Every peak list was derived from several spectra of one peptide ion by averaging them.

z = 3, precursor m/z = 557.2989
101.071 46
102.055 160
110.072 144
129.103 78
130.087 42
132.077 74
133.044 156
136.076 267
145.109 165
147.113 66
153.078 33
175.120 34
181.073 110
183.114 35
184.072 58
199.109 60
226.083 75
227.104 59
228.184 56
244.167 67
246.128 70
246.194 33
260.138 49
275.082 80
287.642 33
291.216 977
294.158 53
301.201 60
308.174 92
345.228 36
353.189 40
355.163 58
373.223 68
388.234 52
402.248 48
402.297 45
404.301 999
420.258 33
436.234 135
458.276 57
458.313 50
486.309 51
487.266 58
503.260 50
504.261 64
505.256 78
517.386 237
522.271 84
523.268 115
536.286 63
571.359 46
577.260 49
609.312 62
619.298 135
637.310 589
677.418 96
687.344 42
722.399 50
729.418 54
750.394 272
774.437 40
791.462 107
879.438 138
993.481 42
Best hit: [iTRAQ4plex]-YQSNIENC[Carbamidomethyl]ILK[iTRAQ4plex]
Estimated confidence: 0.99
Other candidates: none found
Monoisotopic mass: 1668.8749 Da
Share of listed intensity explained: 68%
Residues whose order the peaks leave open: none
Assignments:
y2 404.301
y1 291.216
b4 637.310
b5 750.394
imm. Y 136.076
y3 517.386
intact tag 145.109
imm. E 102.055
imm. C(cam) 133.044
b6 879.438
b4-18 619.298
b2 436.234
b3 523.268
y5 791.462
y4 677.418
b1 308.174
internal NC[Carbamidomethyl] 275.082
b3-18 505.256
a4 609.312
a5 722.399
imm. Q 101.071
b7 993.481
y5-17 774.437

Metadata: The sample was sourced from Plasmodium falciparum. Fragmentation: HCD.